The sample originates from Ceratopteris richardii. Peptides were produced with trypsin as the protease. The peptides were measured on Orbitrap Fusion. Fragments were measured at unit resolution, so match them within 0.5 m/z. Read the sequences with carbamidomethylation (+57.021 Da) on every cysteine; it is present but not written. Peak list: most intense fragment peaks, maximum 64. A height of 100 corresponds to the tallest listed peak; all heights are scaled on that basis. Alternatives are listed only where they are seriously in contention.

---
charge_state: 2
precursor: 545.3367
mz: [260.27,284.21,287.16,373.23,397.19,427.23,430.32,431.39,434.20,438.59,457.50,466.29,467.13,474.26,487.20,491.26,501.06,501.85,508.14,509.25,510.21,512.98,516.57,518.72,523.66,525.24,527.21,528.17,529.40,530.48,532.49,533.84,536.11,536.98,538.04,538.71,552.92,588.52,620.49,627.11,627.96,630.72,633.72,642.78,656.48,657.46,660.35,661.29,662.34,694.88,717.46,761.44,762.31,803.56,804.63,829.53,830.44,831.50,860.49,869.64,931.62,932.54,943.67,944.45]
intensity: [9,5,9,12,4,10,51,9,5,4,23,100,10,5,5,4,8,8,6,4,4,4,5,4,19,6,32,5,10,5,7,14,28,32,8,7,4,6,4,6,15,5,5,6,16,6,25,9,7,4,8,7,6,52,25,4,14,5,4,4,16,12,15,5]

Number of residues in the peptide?
Residues: 10.

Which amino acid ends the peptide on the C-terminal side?
K, lysine.

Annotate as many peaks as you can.
y2 260.27 | y3 373.23 | y4 430.32 | y6 656.48 | y7 803.56 | y8 931.62 | y8 2+ 466.29 | b3 287.16 | b4 434.20 | b6 660.35 | b7 717.46 | b8 830.44 | b9 943.67 | y4 M+1 431.39 | y6 M+1 657.46 | b6 M+1 661.29 | y7 M+1 804.63 | b8 M+1 831.50 | y8 M+1 932.54

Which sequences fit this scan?
SAQFLLGLLK, probability 99%

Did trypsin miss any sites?
None were missed.